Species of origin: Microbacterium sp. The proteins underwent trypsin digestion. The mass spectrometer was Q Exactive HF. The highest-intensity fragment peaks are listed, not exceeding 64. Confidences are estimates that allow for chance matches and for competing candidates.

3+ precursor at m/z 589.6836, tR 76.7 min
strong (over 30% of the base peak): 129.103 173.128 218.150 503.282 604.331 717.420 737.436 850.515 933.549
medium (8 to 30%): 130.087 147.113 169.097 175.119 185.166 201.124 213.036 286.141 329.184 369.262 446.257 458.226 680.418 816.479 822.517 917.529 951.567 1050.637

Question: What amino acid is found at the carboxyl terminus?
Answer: Lysine, i.e. K.

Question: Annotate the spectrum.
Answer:
- 147.113: y1+
- 218.150: y2+
- 446.257: y4+
- 503.282: y5+
- 604.331: y6+
- 717.420: y7+
- 816.479: y8+
- 917.529: y9+
- 369.262: b3+
- 680.418: b6+
- 737.436: b7+
- 850.515: b8+
- 951.567: b9+
- 1050.637: b10+
- 129.103: y1-H2O+
- 130.087: y1-NH3+
- 201.124: y2-NH3+
- 329.184: y3-H2O+
- 933.549: b9-H2O+
- 185.166: a2+
- 822.517: a8+
- 286.141: DGL internal

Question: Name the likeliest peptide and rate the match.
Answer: VLRVPDGLTVLTGVEAK (prob. 99%)

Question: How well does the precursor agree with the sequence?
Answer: Theoretical m/z = 589.6840, thus error = -0.7 ppm.

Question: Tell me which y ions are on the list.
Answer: y1, y2, y4, y5, y6, y7, y8 and y9.

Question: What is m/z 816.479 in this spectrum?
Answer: At m/z 816.479: y8+, corresponding to the last 8 residues (VLTGVEAK), charge 1+.